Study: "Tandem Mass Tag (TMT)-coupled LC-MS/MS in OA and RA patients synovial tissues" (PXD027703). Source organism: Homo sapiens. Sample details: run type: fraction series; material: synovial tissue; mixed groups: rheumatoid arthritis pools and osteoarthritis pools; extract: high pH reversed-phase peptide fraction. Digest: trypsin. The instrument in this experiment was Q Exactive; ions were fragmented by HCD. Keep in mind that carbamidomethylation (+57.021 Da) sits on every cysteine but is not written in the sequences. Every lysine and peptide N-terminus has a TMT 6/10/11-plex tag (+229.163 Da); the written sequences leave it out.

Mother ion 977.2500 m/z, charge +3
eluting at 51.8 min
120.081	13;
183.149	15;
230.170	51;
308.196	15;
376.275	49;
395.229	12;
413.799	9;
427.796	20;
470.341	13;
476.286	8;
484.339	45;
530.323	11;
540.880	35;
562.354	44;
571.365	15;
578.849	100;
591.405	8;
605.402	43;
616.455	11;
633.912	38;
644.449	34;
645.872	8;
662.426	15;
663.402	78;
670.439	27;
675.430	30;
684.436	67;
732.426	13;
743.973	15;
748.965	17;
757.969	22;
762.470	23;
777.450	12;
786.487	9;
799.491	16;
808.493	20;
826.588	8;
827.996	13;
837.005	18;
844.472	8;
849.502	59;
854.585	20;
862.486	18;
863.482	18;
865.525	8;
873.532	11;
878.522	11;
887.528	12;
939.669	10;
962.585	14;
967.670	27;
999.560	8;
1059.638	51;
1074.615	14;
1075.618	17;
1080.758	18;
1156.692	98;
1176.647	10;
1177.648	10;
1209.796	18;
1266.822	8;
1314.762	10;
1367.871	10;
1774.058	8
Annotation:
* 376.275 = y1 +K
* 562.354 = y2 +W
* 663.402 = y3 +T
* 762.470 = y4 +V
* 849.502 = y5 +S
* 962.585 = y6 +I
* 1059.638 = y7 +P
* 530.323 = y7++
* 1156.692 = y8 +P
* 578.849 = y8++
* 1314.762 = y10 +GT
* 644.449 = b2 +GK
* 854.585 = b4 +PL
* 427.796 = b4++
* 967.670 = b5 +I
* 484.339 = b5++
* 1080.758 = b6 +L
* 540.880 = b6++
* 1209.796 = b7 +E
* 605.402 = b7++
* 1266.822 = b8 +G
* 633.912 = b8++
* 1367.871 = b9 +T
* 684.436 = b9++
* 757.969 = b10++ +F
* 808.493 = b11++ +T
* 837.005 = b12++ +G
* 1774.058 = b13 +T
* 887.528 = b13++
* 675.430 = b9-H2O++
* 748.965 = b10-H2O++
* 799.491 = b11-H2O++
* 827.996 = b12-H2O++
* 878.522 = b13-H2O++
* 616.455 = a2
* 826.588 = a4
* 939.669 = a5
* 308.196 = internal PPI
* 395.229 = internal PPIS
* 120.081 = Imm-F
* 230.170 = cleaved tag
Sequences that fit:
1) GKPLILEGTFTGTPPISVTWK (confidence 0.99)
Chemical formula: C130[13C]12H228N27[15N]3O35; Backbone bonds with an ion: 18 of 20; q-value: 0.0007; Species: Homo sapiens